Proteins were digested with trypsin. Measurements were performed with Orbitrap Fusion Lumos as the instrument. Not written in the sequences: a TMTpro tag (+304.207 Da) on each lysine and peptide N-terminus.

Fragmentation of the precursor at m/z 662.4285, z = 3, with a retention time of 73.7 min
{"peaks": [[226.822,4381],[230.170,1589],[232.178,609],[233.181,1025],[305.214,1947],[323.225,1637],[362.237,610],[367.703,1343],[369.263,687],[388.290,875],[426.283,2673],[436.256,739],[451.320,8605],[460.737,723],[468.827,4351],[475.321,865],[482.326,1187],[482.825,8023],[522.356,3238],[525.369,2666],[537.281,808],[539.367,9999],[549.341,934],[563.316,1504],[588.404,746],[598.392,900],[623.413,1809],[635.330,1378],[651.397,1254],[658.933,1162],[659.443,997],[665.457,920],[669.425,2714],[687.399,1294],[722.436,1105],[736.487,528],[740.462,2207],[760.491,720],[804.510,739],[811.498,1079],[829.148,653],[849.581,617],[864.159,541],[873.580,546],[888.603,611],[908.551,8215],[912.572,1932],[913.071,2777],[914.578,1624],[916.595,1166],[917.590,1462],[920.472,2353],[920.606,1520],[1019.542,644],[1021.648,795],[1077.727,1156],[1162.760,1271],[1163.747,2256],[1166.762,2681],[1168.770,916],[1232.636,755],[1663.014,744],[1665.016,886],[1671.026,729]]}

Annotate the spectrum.
  451.32 y1+
  522.36 y2+
  669.43 y3+
  740.46 y4+
  811.50 y5+
  908.55 y6+
  369.26 b1++
  426.28 b2++
  482.83 b3++
  1077.73 b4+
  539.37 b4++
  623.41 b6++
  658.93 b7++
  305.21 whole tag

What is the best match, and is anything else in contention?
KNLLPAAFAK (prob. 99%)

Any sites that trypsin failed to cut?
1: after K1.

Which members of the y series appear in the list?
y1, y2, y3, y4, y5 and y6.

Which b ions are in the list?
b1, b2, b3, b4, b6 and b7.